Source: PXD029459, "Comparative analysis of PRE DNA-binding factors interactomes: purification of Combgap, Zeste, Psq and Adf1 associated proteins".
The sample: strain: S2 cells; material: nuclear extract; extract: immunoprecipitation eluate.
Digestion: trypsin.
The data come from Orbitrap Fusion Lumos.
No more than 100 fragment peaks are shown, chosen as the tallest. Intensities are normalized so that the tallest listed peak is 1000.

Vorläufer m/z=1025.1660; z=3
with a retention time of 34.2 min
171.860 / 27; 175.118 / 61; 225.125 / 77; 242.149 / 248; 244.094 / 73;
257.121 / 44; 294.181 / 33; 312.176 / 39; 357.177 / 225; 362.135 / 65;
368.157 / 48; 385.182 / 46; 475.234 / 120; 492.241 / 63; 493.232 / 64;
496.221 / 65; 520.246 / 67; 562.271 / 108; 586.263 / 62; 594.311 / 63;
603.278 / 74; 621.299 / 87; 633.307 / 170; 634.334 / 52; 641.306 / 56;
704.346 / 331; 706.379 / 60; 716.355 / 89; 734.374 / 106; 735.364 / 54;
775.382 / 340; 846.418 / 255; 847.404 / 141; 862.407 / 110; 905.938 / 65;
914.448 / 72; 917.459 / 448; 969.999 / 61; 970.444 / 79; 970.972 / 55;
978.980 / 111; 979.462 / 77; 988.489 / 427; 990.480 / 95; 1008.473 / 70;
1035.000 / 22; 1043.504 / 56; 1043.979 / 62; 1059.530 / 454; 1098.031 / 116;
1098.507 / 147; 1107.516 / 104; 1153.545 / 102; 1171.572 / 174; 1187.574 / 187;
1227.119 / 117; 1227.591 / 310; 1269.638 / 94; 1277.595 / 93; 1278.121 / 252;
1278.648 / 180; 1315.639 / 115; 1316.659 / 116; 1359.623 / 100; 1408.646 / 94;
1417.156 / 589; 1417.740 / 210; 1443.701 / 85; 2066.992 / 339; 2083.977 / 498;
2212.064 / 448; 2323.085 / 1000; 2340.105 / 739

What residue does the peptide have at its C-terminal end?
Arginine (R).

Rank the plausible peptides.
LQDYTIQQQQQQQQQQAAAAAAASYHR
Certainty: very strong
Close rivals: -

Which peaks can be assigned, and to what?
175.118 -> y1; 312.176 -> y2; 475.234 -> y3; 562.271 -> y4; 633.307 -> y5; 704.346 -> y6; 775.382 -> y7; 846.418 -> y8; 917.459 -> y9; 988.489 -> y10; 1059.530 -> y11; 1187.574 -> y12; 1315.639 -> y13; 1443.701 -> y14; 914.448 -> y17(2+); 2083.977 -> y19; 2212.064 -> y20; 2340.105 -> y21; 1227.119 -> y22(2+); 242.149 -> b2; 357.177 -> b3; 520.246 -> b4; 621.299 -> b5; 734.374 -> b6; 990.480 -> b8; 905.938 -> y17-17(2+); 2066.992 -> y19-17; 1098.031 -> y20-17(2+); 2323.085 -> y21-17; 225.125 -> b2-17; 603.278 -> b5-18; 716.355 -> b6-18; 492.241 -> a4; 706.379 -> a6; 244.094 -> QD internal; 257.121 -> QQ internal; 385.182 -> QQQ internal